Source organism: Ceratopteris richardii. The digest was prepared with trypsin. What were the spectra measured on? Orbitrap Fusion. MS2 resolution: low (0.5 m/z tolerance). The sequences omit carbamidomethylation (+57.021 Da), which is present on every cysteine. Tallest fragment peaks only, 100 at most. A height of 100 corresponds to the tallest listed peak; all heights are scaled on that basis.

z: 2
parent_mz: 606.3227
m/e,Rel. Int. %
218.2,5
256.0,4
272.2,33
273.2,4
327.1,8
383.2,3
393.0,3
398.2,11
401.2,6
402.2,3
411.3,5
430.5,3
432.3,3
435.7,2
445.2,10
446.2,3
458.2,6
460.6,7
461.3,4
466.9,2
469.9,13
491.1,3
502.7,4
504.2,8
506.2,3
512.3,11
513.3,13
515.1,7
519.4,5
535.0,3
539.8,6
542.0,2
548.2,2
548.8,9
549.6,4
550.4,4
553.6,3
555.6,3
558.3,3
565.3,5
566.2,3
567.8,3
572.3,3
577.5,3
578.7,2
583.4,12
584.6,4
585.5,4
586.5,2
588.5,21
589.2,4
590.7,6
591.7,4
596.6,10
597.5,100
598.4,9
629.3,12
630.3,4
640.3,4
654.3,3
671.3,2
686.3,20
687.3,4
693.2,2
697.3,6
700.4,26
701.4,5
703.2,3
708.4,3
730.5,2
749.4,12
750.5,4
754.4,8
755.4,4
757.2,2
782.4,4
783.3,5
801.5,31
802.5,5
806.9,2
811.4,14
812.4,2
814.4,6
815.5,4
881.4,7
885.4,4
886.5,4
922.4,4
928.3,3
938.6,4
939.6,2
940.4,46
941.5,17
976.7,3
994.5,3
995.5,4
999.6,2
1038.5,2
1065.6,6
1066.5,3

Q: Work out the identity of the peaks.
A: y(2) 218.2; b(4) 411.3; y(9)^2 469.9; b(5) 512.3; y(10)^2 513.3; y(11)^2 548.8; y(5) 558.3; b(6)-H2O 565.3; b(6) 583.4; p-H2O^2 597.5; y(6) 629.3; y(6) M+1 630.3; b(7) 654.3; y(7) 700.4; y(7) M+1 701.4; a(8) 754.4; b(8) 782.4; y(8) 801.5; y(8) M+1 802.5; b(9) 881.4; y(9) 938.6; y(9) M+1 939.6; b(10) 994.5; b(11) 1065.6; b(11) M+1 1066.5

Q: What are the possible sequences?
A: {"DASHTAAQVIAK": "99%"}

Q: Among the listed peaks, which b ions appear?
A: b4, b5, b6, b7, b8, b9, b10 and b11.